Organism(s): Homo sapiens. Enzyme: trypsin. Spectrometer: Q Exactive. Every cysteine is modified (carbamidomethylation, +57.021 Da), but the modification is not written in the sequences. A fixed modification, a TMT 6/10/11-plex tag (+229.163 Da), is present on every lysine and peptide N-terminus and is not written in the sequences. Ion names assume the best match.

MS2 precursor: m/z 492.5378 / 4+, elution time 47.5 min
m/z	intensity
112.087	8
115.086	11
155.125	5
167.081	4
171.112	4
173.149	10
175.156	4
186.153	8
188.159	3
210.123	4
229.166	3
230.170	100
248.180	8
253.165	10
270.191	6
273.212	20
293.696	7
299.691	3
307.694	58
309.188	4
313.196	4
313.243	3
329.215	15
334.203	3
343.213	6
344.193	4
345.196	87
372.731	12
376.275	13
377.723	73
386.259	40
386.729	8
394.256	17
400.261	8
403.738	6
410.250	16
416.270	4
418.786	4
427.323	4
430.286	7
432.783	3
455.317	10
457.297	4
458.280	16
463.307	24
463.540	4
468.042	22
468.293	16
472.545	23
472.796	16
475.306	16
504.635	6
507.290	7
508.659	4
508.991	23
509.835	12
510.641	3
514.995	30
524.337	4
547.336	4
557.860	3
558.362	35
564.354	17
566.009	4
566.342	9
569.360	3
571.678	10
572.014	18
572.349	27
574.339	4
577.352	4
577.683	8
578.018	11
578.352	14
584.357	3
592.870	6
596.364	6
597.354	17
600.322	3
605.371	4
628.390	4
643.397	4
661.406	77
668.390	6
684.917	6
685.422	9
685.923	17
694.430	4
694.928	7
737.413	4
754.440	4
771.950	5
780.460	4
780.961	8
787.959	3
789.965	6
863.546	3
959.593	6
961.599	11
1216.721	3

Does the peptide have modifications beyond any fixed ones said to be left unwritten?
Yes, report phosphorylation on S5.

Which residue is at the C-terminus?
Lysine, symbol K.

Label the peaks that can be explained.
y1 376.275; y2 463.307; y3 564.354; y4 661.406; y5^2 509.835; y6^2 558.362; b1 345.196; b2 458.280; b3^2 307.694; b4 685.422; b4^2 343.213; y4-H2O 643.397; y7-H3PO4^2 592.870; y8-H3PO4^2 628.390; b3-H2O 596.364; b3-NH3 597.354; b4-NH3 668.390; b4-H2O^2 334.203; b5-H3PO4 754.440; b5-H3PO4^2 377.723; a2 430.286; prec-H3PO4^4 468.042; internal LR 270.191; internal PK-CO 427.323; internal PK 455.317; imm(R-NH3) 112.087; intact tag 230.170; prec-H3PO4^4+i 468.293

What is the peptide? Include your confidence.
DLRAS[Phospho]PKPTSK
Posterior probability: 99%
Next best: nothing close

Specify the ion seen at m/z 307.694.
It is b3^2 at m/z 307.694: the first 3 residues (DLR), charge 2+.

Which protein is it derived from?
Signal-induced proliferation-associated 1-like protein 1 (SIPA1L1, O43166), residues 1524 to 1534.

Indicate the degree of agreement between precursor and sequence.
From the calculated m/z, 492.5378, an error of 0.0 ppm follows.

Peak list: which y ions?
y1, y2, y3, y4, y5 and y6.